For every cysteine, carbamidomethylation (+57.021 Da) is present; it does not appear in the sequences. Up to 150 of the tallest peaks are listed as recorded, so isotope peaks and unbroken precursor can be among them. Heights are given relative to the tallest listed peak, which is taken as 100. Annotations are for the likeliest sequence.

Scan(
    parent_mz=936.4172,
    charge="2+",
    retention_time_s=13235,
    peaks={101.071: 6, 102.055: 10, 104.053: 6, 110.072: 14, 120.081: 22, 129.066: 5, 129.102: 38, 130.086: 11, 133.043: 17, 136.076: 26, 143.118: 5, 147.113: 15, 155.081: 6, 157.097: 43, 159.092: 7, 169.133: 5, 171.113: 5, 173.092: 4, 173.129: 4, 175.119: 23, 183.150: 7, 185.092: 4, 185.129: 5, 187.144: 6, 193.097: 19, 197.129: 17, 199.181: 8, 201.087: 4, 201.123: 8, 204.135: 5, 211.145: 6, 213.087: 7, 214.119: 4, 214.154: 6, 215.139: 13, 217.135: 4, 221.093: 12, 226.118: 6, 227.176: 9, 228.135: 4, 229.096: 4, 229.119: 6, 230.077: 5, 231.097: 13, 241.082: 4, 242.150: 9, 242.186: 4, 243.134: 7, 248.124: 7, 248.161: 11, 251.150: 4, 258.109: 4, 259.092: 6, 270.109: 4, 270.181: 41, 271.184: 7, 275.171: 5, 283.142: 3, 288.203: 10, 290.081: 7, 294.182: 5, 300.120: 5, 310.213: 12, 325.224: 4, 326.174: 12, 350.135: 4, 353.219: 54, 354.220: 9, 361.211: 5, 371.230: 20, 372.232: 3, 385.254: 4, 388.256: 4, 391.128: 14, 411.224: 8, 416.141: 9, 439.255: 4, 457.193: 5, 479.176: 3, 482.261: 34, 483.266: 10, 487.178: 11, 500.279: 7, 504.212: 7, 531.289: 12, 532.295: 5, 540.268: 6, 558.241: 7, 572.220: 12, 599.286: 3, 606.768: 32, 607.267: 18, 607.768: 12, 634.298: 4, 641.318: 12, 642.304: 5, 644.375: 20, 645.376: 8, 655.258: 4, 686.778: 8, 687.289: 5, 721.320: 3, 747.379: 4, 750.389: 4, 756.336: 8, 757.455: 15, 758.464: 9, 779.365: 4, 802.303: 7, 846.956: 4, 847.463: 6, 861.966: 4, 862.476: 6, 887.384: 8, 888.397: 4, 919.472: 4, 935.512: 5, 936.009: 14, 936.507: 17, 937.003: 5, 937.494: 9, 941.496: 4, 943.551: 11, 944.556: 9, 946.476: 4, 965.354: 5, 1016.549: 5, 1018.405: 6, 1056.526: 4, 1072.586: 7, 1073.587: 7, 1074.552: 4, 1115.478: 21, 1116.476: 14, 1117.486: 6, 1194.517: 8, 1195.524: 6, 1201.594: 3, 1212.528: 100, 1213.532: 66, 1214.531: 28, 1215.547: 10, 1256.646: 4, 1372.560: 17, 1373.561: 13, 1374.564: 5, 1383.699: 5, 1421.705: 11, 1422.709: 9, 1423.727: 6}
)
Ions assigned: imm E = 102.055 | imm M = 104.053 | a1+ = 129.102 | y1-NH3+ = 130.086 | imm C(cam) = 133.043 | imm Y = 136.076 | y1+ = 147.113 | b1+ = 157.097 | internal-LT-CO = 187.144 | internal-LT-H2O = 197.129 | internal-TE-H2O = 213.087 | internal-LT = 215.139 | internal-TE = 231.097 | a2+ = 242.186 | y2+ = 248.161 | b2+ = 270.181 | b2+ isotope = 271.184 | internal-EC = 290.081 | b3-H2O+ = 353.219 | b3-H2O+ isotope = 354.220 | b3+ = 371.230 | b3+ isotope = 372.232 | internal-TEC = 391.128 | y3+ = 411.224 | internal-PPMM = 457.193 | b4-H2O+ = 482.261 | b4-H2O+ isotope = 483.266 | internal-LTEC = 504.212 | y4+ = 540.268 | y9++ = 558.241 | internal-PPMMD = 572.220 | y10++ = 606.768 | y10++ isotope = 607.267 | y10++ 2nd isotope = 607.768 | y5+ = 641.318 | y11++ = 686.778 | y6+ = 756.336 | y7+ = 887.384 | y9+ = 1115.478 | y9+ isotope = 1116.476 | y9+ 2nd isotope = 1117.486 | y10-H2O+ = 1194.517 | y10-H2O+ isotope = 1195.524 | y10+ = 1212.528 | y10+ isotope = 1213.532 | y10+ 2nd isotope = 1214.531 | y11+ = 1372.560 | y11+ isotope = 1373.561 | y11+ 2nd isotope = 1374.564
Hits: {"[Carbamyl]-LLTECPPMMDTEYTK": 0.99}
Modifications: carbamylation on the N-terminus
Error: +2.5 ppm
Cleavages seen: 13 of 14
Protein match: Exportin-2 (CSE1L, P55060)
Location: 849-863
Taxon: Homo sapiens
Order taken from the database: P7-M8

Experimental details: The sample analysed here came from Homo sapiens. Experimental condition: material: cell line; strain: KURAMOCHI. The proteins underwent trypsin digestion. The technique used to fragment the peptides was HCD.